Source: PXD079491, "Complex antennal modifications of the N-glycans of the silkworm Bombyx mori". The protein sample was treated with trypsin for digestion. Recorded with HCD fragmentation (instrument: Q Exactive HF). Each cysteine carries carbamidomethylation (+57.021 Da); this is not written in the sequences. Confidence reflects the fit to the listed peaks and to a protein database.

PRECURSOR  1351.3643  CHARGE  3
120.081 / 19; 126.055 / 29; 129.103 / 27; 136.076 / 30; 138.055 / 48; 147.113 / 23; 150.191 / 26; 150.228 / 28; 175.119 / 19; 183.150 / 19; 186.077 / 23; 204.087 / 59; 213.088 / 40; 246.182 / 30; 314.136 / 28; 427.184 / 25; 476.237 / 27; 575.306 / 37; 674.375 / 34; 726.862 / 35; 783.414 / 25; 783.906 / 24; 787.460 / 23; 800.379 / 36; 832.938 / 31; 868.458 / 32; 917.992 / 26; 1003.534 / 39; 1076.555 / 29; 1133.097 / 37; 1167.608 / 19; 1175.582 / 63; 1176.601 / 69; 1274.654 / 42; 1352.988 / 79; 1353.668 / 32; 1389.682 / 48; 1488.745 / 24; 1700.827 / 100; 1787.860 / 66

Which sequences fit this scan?
LPDTSTANPFITGHLVAVSTEISPDVDVGDTDIVVDDVK
Confidence in the match: 99%
Alternatives: n/a

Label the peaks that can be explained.
mz,ion
120.081,F immonium
129.103,y1-H2O+
147.113,y1+
183.150,a2+
213.088,internal PD
246.182,y2+
314.136,internal PDT
427.184,internal PDVD
476.237,y4+
575.306,y5+
674.375,y6+
726.862,b14++
787.460,y7+
800.379,b8+
832.938,b16++
868.458,b17++
917.992,b18++
1003.534,y9+
1076.555,b21++
1133.097,b22++
1167.608,b23-H2O++
1175.582,y11+
1274.654,y12+
1389.682,y13+
1488.745,y14+
1700.827,y16+
1787.860,y17+

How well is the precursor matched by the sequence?
Theory gives m/z 1351.3460; the error is then +13.6 ppm.

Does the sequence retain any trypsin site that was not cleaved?
It has none.

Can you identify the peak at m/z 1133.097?
At m/z 1133.097: b22++, corresponding to the first 22 residues (LPDTSTANPFITGHLVAVSTEI), charge 2+.